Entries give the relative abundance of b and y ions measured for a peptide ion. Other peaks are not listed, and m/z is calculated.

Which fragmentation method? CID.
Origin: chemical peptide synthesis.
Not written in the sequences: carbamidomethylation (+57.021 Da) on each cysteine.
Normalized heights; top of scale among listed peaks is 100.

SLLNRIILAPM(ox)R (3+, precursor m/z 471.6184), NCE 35
175.1190;4(y1) 201.1234;13(b2) 210.1072;5(y3^2) 245.6257;7(y4^2) 292.6794;1(b5^2) 302.1678;12(y5^2) 314.2074;7(b3) 322.1544;1(y2)
349.2214;13(b6^2) 358.7098;7(y6^2) 405.7634;74(b7^2) 415.2519;4(y7^2) 419.2071;66(y3) 428.2504;3(b4) 462.3055;43(b8^2) 490.2442;35(y4)
493.3024;1(y8^2) 497.8240;35(b9^2) 546.3504;1(b10^2) 550.3239;13(y9^2) 584.3515;26(b5) 603.3283;78(y5) 606.8659;100(y10^2) 619.8681;1(b11^2)
663.4080;2(y11^2) 697.4355;20(b6) 716.4124;10(y6) 810.5196;13(b7) 829.4964;1(y7) 923.6036;2(b8) 994.6407;1(b9)

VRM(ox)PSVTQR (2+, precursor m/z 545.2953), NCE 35
175.1190;78(y1) 252.1505;2(y4^2) 256.1768;42(b2) 294.1521;4(b5^2) 295.6665;2(y5^2) 303.1775;19(y2) 344.1928;22(y6^2) 394.2102;21(b7^2)
403.2122;19(b3) 404.2252;24(y3) 417.7105;10(y7^2) 458.2395;9(b8^2) 495.7611;100(y8^2) 500.2650;15(b4) 503.2936;16(y4) 587.2970;2(b5)
590.3256;7(y5) 686.3654;31(b6) 687.3784;89(y6) 787.4131;17(b7) 834.4138;50(y7) 915.4717;37(b8) 990.5150;3(y8)

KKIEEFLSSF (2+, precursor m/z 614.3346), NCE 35
253.1183;34(y2) 257.1972;4(b2) 314.6869;1(b5^2) 340.1503;17(y3) 370.2813;11(b3) 388.2211;2(b6^2) 444.7631;10(b7^2) 453.2344;10(y4)
488.2791;22(b8^2) 499.3239;21(b4) 531.7951;82(b9^2) 550.2871;1(y9^2) 600.3028;17(y5) 628.3665;20(b5) 729.3454;6(y6) 775.4349;28(b6)
858.3880;6(y7) 888.5189;100(b7) 971.4720;4(y8) 975.5510;64(b8) 1062.5830;25(b9) 1099.5670;9(y9)

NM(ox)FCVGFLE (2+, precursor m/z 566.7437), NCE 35
261.1445;42(y2) 262.0856;24(b2) 408.2129;6(y3) 409.1540;5(b3) 465.2344;40(y4) 668.2531;27(b5) 724.3334;5(y6) 725.2745;6(b6)
871.4019;100(y7) 872.3430;84(b7) 985.4270;64(b8)

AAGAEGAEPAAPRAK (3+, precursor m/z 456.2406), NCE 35
143.0815;4(b2) 147.1128;1(y1) 200.1030;2(b3) 218.1499;1(y2) 236.1555;1(y4^2) 271.1401;3(b4) 307.1927;1(y6^2) 355.7190;5(y7^2)
374.2510;1(y3) 400.1827;3(b5) 420.2403;1(y8^2) 471.3038;1(y4) 484.2696;20(y10^2) 528.2413;1(b7) 542.3409;1(y5) 548.7909;25(y11^2)
575.2860;1(b13^2) 584.3094;5(y12^2) 610.8046;1(b14^2) 612.8202;100(y13^2) 613.3780;100(y6) 648.3387;4(y14^2) 657.2839;1(b8) 710.4308;1(y7)
754.3366;1(b9) 825.3737;1(b10) 839.4734;1(y8) 896.4108;1(b11) 910.5105;1(y9) 967.5320;1(y10) 993.4636;1(b12) 1096.5746;1(y11)

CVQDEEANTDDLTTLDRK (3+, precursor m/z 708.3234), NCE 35
260.1064;16(b2) 303.2139;9(y2) 367.2138;2(y6^2) 388.1649;9(b3) 418.2408;2(y3) 423.7558;3(y7^2) 481.2693;6(y8^2) 503.1919;7(b4)
531.3250;1(y4) 538.7828;1(y9^2) 589.3066;2(y10^2) 632.2344;10(b5) 632.3726;10(y5) 646.3281;17(y11^2) 681.8466;32(y12^2) 733.4203;5(y6)
746.3679;36(y13^2) 761.2770;5(b6) 810.8892;36(y14^2) 832.3141;2(b7) 846.5043;4(y7) 868.4026;100(y15^2) 946.3571;1(b8) 961.5313;5(y8)
1047.4048;1(b9) 1076.5582;1(y9) 1162.4318;1(b10) 1177.6060;1(y10) 1277.4586;1(b11) 1291.6488;1(y11) 1362.6859;1(y12) 1390.5427;1(b12)
1491.5905;1(b13) 1491.7285;1(y13) 1705.7222;1(b15)